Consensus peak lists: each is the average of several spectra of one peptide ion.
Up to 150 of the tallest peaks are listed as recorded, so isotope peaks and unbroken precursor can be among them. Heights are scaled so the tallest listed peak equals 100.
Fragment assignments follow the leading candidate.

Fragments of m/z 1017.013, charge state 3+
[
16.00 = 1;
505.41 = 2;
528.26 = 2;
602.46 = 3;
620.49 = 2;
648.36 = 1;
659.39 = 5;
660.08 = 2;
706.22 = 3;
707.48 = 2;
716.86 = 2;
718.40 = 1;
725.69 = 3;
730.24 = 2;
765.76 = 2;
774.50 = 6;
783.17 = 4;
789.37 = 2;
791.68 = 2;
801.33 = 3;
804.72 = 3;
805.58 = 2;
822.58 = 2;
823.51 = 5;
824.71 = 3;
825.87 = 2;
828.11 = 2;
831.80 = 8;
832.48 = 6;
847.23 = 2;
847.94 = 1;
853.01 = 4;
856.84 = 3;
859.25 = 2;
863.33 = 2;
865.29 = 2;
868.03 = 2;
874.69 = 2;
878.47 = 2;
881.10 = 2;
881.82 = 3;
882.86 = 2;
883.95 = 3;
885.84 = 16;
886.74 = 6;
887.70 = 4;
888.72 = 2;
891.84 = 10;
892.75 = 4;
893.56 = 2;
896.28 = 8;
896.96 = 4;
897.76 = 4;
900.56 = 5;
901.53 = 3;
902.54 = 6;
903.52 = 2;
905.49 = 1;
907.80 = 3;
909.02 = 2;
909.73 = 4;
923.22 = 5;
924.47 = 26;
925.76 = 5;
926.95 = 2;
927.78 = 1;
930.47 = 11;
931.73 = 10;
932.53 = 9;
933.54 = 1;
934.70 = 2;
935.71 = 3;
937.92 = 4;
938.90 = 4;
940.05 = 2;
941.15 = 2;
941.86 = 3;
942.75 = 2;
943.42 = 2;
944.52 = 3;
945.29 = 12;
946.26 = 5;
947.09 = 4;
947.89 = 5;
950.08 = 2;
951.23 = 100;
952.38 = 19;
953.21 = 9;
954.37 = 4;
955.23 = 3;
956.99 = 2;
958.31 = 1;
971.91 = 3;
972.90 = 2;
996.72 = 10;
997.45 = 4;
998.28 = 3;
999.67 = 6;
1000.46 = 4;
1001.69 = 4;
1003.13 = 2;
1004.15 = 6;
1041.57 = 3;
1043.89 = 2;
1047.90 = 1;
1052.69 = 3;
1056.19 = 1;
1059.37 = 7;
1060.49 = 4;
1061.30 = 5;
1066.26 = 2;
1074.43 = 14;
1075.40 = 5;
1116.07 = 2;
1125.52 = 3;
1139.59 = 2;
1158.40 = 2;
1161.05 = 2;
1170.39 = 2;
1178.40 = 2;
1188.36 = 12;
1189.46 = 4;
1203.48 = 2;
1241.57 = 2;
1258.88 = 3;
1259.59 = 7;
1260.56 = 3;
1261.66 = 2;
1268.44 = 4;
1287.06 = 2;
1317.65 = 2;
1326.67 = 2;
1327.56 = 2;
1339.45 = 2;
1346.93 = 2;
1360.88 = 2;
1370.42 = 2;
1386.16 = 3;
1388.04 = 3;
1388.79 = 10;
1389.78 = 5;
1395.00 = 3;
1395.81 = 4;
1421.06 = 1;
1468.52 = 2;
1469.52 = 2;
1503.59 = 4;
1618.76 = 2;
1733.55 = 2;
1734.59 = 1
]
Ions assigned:
m/z 505.41: y4
m/z 832.48: y14++
m/z 896.96: y15++ +E
m/z 996.72: y17++ +EA
m/z 1061.30: y18++ +E
m/z 947.89: y17-H3PO4++
m/z 1388.79: b26-H3PO4++
m/z 1074.43: y9 or b20++
Proposed peptides:
  (ac)-DAPAESDAEEEAEDDDN(deam)EGDDS(ph)DNESK(me2) | tentative
  (ac)-DAPAESDAEEEAEDDDNEGDDS(ph)DN(deam)ESK(me2) | doubtful
  (ac)-DAPAESDAEEEAEDDDNEGDDSDN(deam)ES(ph)K(me2) | doubtful
Protein's organism: Arabidopsis thaliana

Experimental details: Sample organism: Arabidopsis thaliana. The technique used to fragment the peptides was CID. Fragments were measured at unit resolution, so match them within 0.5 m/z.